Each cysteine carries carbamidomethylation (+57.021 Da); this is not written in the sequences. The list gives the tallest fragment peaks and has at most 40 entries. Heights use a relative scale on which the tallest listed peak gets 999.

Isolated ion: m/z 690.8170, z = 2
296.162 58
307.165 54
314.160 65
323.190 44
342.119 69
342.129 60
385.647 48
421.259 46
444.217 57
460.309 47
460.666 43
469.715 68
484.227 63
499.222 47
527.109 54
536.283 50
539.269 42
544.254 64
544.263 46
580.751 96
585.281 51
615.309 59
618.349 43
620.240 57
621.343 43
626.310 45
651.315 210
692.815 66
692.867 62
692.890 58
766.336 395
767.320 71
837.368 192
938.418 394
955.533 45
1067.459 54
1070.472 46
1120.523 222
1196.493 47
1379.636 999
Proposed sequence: ALEETADDDVFR (99%)
Modifications: none | Calculated mass: 1379.6205 Da | Precursor mass error: -0.8 ppm | Matched intensity: 38% | Bonds covered: 8 of 11 | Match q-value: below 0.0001 | Protein match: Sensory/regulatory protein RpfC (CCNA_03326, A0A0H3CC19) | Position in protein: 225-236 | Neutral mass: 1379.619 Da | Residues whose order the peaks leave open: A1-L2, V10-R12
Identified fragments:
  296.162 b3-H2O
  421.259 y3
  469.715 y8^2+
  536.283 y4
  544.263 b5
  615.309 b6
  651.315 y5
  766.336 y6
  837.368 y7
  938.418 y8
  1067.459 y9
  1196.493 y10

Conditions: Derived from Caulobacter vibrioides NA1000. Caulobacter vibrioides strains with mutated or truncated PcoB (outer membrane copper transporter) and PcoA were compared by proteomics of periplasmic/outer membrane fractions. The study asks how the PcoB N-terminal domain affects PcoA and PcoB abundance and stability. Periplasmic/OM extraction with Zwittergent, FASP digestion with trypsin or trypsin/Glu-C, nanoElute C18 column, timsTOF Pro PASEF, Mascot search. Proteolysis: trypsin. The spectra were recorded on timsTOF Pro.